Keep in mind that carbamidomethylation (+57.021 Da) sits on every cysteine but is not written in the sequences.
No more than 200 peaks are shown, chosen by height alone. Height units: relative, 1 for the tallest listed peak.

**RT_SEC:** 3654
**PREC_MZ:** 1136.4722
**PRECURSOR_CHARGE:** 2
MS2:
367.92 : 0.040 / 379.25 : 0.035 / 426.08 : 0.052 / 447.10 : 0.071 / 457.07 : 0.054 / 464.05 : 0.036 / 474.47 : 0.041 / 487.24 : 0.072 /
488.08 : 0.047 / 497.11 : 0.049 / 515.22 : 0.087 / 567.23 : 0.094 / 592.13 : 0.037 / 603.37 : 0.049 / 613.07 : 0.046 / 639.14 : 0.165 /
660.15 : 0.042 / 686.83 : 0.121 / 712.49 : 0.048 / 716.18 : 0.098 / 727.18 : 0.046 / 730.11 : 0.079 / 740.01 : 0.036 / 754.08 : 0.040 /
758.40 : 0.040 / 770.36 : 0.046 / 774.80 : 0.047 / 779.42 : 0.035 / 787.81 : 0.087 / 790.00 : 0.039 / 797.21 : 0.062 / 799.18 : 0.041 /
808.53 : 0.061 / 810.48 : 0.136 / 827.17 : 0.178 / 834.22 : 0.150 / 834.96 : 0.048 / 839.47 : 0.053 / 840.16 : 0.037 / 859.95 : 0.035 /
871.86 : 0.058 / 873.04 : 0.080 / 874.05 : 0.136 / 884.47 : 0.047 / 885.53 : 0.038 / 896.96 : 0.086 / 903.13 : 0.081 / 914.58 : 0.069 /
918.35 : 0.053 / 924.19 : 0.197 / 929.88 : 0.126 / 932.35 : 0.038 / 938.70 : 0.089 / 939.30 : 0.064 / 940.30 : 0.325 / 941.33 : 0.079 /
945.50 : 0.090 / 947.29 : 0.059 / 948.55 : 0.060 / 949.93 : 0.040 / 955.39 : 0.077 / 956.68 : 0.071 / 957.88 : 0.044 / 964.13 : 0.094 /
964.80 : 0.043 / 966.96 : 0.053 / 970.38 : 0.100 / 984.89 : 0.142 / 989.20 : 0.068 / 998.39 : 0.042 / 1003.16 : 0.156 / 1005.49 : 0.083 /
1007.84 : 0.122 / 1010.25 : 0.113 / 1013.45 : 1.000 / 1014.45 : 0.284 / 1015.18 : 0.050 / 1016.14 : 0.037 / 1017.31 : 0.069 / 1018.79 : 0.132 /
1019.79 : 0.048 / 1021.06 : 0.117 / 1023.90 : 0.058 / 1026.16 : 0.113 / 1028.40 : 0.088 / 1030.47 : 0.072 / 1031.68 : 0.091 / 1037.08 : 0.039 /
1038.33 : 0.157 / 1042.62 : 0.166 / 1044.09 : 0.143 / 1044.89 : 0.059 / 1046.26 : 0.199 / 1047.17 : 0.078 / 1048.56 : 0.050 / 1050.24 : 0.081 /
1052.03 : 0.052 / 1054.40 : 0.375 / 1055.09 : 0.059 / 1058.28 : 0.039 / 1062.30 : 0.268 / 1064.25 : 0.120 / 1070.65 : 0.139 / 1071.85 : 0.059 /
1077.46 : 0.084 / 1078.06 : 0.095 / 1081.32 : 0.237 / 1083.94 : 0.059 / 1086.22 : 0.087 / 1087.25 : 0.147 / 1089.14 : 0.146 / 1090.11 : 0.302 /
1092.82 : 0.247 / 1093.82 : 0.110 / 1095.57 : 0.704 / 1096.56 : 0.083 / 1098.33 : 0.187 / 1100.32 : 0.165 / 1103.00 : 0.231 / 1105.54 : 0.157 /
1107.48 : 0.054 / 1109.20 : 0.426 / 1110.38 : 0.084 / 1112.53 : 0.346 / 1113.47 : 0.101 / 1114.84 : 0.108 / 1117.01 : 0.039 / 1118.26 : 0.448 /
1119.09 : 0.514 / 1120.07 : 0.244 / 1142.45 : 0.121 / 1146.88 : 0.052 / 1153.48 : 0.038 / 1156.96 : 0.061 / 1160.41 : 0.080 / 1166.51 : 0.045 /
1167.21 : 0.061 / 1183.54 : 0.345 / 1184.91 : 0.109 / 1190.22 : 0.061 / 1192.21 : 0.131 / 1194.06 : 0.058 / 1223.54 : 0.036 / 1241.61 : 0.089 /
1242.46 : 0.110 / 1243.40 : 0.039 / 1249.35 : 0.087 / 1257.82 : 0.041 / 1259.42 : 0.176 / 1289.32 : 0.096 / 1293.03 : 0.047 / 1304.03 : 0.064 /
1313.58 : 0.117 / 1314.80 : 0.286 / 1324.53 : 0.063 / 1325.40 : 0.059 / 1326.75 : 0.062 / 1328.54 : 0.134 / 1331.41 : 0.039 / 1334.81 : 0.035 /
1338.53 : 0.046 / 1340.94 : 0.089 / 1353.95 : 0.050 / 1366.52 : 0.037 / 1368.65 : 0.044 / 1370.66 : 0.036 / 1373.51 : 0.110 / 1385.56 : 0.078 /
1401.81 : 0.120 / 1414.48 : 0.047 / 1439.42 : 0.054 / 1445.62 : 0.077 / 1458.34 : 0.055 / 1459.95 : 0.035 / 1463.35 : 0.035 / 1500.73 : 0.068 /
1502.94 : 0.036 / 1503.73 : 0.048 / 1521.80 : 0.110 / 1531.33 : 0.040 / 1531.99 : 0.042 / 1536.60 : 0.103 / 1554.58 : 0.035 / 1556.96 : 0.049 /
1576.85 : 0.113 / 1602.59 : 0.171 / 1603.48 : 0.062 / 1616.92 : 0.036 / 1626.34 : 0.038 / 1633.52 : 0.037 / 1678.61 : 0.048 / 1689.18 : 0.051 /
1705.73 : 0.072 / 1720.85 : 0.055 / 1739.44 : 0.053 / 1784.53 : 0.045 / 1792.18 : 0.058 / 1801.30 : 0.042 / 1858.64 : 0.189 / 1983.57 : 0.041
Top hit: EQGVNEDDAMAVADMEYGAEK
How sure: 99%
Alternatives: none
PTMs: none
Precursor error: -0.4 ppm
Explained intensity: 27%
Observed mass: 2270.930 Da
Stretches of unproven order: E1-Q2, G3-V4, E6-D7, A13-D14, M15-E16, Y17-K21
Peaks accounted for:
- 1013.45: y9
- 1095.57: y10-17
- 1112.53: y10
- 1183.54: y11
- 940.30: b9-18
- 1314.80: y12
- 1014.45: y9 isotope
- 1858.64: y17
- 827.17: y7
- 1259.42: b12
- 639.14: b6-18
- 929.88: y17^2
- 1007.84: y19^2
- 1142.45: b11-18
- 1313.58: b13-17
- 1242.46: b12-17
- 1113.47: y10 isotope
- 567.23: y5
- 1241.61: b12-18
- 1096.56: y10-17 isotope
- 873.04: y16^2
- 1160.41: b11
- 1385.56: y13
- 1445.62: b14
- 1705.73: b16
- 1500.73: y14
- 1166.51: y11-17
- 1243.40: b12-17 isotope

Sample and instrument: Digested with trypsin. Fragmentation mode: CID. The fragment scans are low resolution (about ±0.5 m/z).